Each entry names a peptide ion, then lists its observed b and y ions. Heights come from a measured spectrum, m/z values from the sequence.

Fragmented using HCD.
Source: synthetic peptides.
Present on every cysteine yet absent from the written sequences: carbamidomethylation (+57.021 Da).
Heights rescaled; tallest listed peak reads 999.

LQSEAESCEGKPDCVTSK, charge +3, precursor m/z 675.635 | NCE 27
147.1128, Intensität 9 [y1+] | 234.1448, Intensität 21 [y2+] | 242.1499, Intensität 295 [b2+] | 329.1819, Intensität 32 [b3+] | 335.1925, Intensität 24 [y3+] |
403.6893, Intensität 10 [y7++] | 434.2609, Intensität 6 [y4+] | 458.2245, Intensität 11 [b4+] | 467.7368, Intensität 2 [y8++] | 496.2475, Intensität 9 [y9++] |
560.7688, Intensität 5 [y10++] | 594.2916, Intensität 19 [y5+] | 640.7841, Intensität 13 [y11++] | 658.3043, Intensität 13 [b6+] | 684.3001, Intensität 81 [y12++] |
709.3185, Intensität 2 [y6+] | 748.8214, Intensität 73 [y13++] | 784.3400, Intensität 127 [y14++] | 806.3713, Intensität 93 [y7+] | 848.8613, Intensität 100 [y15++] |
892.3773, Intensität 999 [y16++] | 934.4662, Intensität 5 [y8+] | 939.8959, Intensität 6 [b17++] | 956.4066, Intensität 44 [y17++] | 991.4877, Intensität 20 [y9+] |
1120.5303, Intensität 7 [y10+] | 1280.5609, Intensität 6 [y11+] | 1367.5930, Intensität 7 [y12+]

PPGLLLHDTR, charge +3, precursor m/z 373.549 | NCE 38
175.1190, Intensität 310 [y1+] | 195.1128, Intensität 33 [b2+] | 252.1343, Intensität 27 [b3+] | 264.6299, Intensität 170 [y4++] | 276.1666, Intensität 999 [y2+] |
321.1719, Intensität 75 [y5++] | 365.2183, Intensität 112 [b4+] | 391.1936, Intensität 144 [y3+] | 478.3024, Intensität 54 [b5+] | 528.2525, Intensität 270 [y4+] |
641.3365, Intensität 244 [y5+] | 754.4206, Intensität 146 [y6+] | 924.5261, Intensität 130 [y8+]

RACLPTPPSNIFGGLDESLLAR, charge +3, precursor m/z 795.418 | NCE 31
175.1190, Intensität 103 [y1+] | 246.1561, Intensität 98 [y2+] | 350.1840, Intensität 44 [b6++] | 359.2401, Intensität 79 [y3+] | 388.1761, Intensität 33 [b3+] |
398.7104, Intensität 30 [b7++] | 447.2367, Intensität 32 [b8++] | 472.3242, Intensität 53 [y4+] | 501.2602, Intensität 189 [b4+] | 547.7742, Intensität 105 [b10++] |
559.3562, Intensität 136 [y5+] | 589.3142, Intensität 84 [y11++] | 604.3162, Intensität 407 [b11++] | 677.8505, Intensität 92 [b12++] | 688.3988, Intensität 204 [y6+] |
699.3607, Intensität 999 [b6+] | 706.3612, Intensität 66 [b13++] | 734.8719, Intensität 43 [b14++] | 746.3937, Intensität 32 [y14++] | 791.4139, Intensität 29 [b15++] |
803.4258, Intensität 387 [y7+] | 843.4465, Intensität 420 [y16++] | 916.5098, Intensität 111 [y8+] | 973.5313, Intensität 285 [y9+] | 980.4982, Intensität 95 [b9+] |
1030.5527, Intensität 830 [y10+] | 1094.5411, Intensität 400 [b10+] | 1177.6212, Intensität 663 [y11+] | 1207.6252, Intensität 172 [b11+] | 1290.7052, Intensität 48 [y12+] |
1354.6936, Intensität 38 [b12+]

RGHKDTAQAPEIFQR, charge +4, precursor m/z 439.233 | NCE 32
175.1190, Intensität 210 [y1+] | 176.0980, Intensität 5 [b3++] | 214.1299, Intensität 23 [b2+] | 225.6266, Intensität 60 [y3++] | 240.1455, Intensität 15 [b4++] |
256.1367, Intensität 14 [b7+++] | 282.1686, Intensität 32 [y4++] | 297.6590, Intensität 25 [b5++] | 298.8229, Intensität 21 [b8+++] | 303.1775, Intensität 232 [y2+] |
322.5019, Intensität 20 [b9+++] | 346.6899, Intensität 6 [y5++] | 348.1828, Intensität 44 [b6++] | 351.1888, Intensität 171 [b3+] | 354.8528, Intensität 6 [b10+++] |
383.7014, Intensität 134 [b7++] | 395.2163, Intensität 264 [y6++] | 447.7307, Intensität 210 [b8++] | 450.2459, Intensität 999 [y3+] | 479.2837, Intensität 29 [b4+] |
483.2492, Intensität 664 [b9++] | 531.7756, Intensität 75 [b10++] | 563.3300, Intensität 704 [y4+] | 594.3107, Intensität 64 [b5+] | 596.2969, Intensität 227 [b11++] |
652.8389, Intensität 10 [b12++] | 692.3726, Intensität 358 [y5+] | 695.3583, Intensität 23 [b6+] | 702.3675, Intensität 8 [y12++] | 766.3954, Intensität 46 [b7+] |
789.4254, Intensität 294 [y6+] | 860.4625, Intensität 13 [y7+] | 894.4540, Intensität 55 [b8+] | 965.4911, Intensität 75 [b9+]

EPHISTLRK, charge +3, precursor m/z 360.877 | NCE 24
147.1128, Intensität 132 [y1+] | 208.6526, Intensität 77 [y3++] | 227.1026, Intensität 17 [b2+] | 259.1765, Intensität 161 [y4++] | 302.6925, Intensität 628 [y5++] |
303.2139, Intensität 250 [y2+] | 359.2345, Intensität 563 [y6++] | 364.1616, Intensität 36 [b3+] | 416.2980, Intensität 764 [y3+] | 427.7640, Intensität 999 [y7++] |
467.7589, Intensität 442 [b8++] | 476.2903, Intensität 310 [y8++] | 517.3456, Intensität 407 [y4+] | 564.2776, Intensität 16 [b5+] | 604.3777, Intensität 655 [y5+] |
717.4617, Intensität 171 [y6+]

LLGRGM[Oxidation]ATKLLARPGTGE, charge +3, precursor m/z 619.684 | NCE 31
148.0604, Intensität 104 [y1+] | 205.0819, Intensität 70 [y2+] | 227.1754, Intensität 119 [b2+] | 249.1634, Intensität 32 [b5++] | 322.6811, Intensität 30 [b6++] |
408.7234, Intensität 47 [b8++] | 440.2980, Intensität 20 [b4+] | 460.2038, Intensität 219 [y5+] | 472.7709, Intensität 140 [b9++] | 497.3195, Intensität 268 [b5+] |
521.3062, Intensität 112 [y10++] | 529.3130, Intensität 313 [b10++] | 585.8550, Intensität 72 [b11++] | 616.3049, Intensität 164 [y6+] | 621.3735, Intensität 32 [b12++] |
687.3420, Intensität 743 [y7+] | 699.4241, Intensität 113 [b13++] | 715.3920, Intensität 105 [b7+] | 800.4261, Intensität 999 [y8+] | 815.9383, Intensität 121 [y16++] |
816.4396, Intensität 444 [b8+] | 872.4803, Intensität 73 [y17++] | 913.5101, Intensität 777 [y9+] | 944.5346, Intensität 76 [b9+] | 1041.6051, Intensität 115 [y10+]

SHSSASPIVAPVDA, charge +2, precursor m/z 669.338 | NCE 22
205.0819, Intensität 69 [y2+] | 225.0982, Intensität 9 [b2+] | 304.1503, Intensität 9 [y3+] | 327.6457, Intensität 4 [b7++] | 384.1878, Intensität 15 [b8++] |
399.1623, Intensität 2 [b4+] | 401.2031, Intensität 999 [y4+] | 433.7220, Intensität 74 [b9++] | 469.2405, Intensität 155 [b10++] | 470.1994, Intensität 24 [b5+] |
472.2402, Intensität 453 [y5+] | 517.7669, Intensität 151 [b11++] | 557.2314, Intensität 89 [b6+] | 567.3011, Intensität 81 [b12++] | 571.3086, Intensität 57 [y6+] |
624.8146, Intensität 54 [b13++] | 654.2842, Intensität 2 [b7+] | 767.3682, Intensität 115 [b8+] | 781.4454, Intensität 38 [y8+] | 866.4366, Intensität 450 [b9+] |
868.4775, Intensität 10 [y9+] | 937.4738, Intensität 942 [b10+] | 1034.5265, Intensität 2 [b11+] | 1133.5950, Intensität 54 [b12+]

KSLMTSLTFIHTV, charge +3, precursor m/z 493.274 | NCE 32
110.0706, Intensität 767 [imm. H] | 118.0863, Intensität 13 [y1+] | 216.1343, Intensität 22 [b2+] | 219.1339, Intensität 174 [y2+] | 308.6763, Intensität 91 [y5++] |
329.2183, Intensität 164 [b3+] | 356.1928, Intensität 999 [y3+] | 359.2001, Intensität 39 [y6++] | 431.7388, Intensität 25 [b8++] | 460.2588, Intensität 249 [b4+] |
469.2769, Intensität 391 [y4+] | 561.3065, Intensität 162 [b5+] | 616.3453, Intensität 521 [y5+] | 648.3385, Intensität 732 [b6+] | 717.3930, Intensität 658 [y6+] |
761.4226, Intensität 318 [b7+] | 830.4771, Intensität 37 [y7+] | 862.4703, Intensität 66 [b8+]